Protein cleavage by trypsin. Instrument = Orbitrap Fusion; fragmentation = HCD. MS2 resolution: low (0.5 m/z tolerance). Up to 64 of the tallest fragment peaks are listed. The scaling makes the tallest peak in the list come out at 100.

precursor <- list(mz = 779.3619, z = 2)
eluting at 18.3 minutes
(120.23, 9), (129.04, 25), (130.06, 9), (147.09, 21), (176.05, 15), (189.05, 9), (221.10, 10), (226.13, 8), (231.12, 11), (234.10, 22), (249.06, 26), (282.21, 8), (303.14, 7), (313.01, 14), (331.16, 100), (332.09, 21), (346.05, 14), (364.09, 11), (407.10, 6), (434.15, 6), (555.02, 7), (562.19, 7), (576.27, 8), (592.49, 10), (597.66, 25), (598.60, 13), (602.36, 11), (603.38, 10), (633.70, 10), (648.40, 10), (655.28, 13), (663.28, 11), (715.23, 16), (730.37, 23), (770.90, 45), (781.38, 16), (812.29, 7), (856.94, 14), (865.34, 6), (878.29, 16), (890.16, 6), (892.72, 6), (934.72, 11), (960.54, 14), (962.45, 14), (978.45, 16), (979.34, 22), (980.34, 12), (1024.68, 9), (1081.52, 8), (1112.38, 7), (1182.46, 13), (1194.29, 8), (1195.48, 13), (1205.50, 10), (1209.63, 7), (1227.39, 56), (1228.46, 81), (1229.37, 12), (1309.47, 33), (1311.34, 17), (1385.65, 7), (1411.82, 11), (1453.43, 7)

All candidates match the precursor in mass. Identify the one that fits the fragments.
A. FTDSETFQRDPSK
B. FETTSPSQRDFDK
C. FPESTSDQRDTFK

A; FTDSETFQRDPSK. Matched b and y fragment ions: 16 for A, 5 for B and 5 for C.

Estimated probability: 0.99
Interpreted peaks: 147.09: y1 | 234.10: y2 | 331.16: y3 | 602.36: y5 | 730.37: y6 | 978.45: y8 | 597.66: y10^2 | 1309.47: y11 | 655.28: y11^2 | 249.06: b2 | 364.09: b3 | 1112.38: b9 | 1227.39: b10 | 129.04: y1-18 | 960.54: y8-18 | 231.12: b2-18 | 346.05: b3-18 | 434.15: b4-17 | 562.19: b5-18 | 1209.63: b10-18 | 221.10: a2 | 663.28: b6-18 or b11^2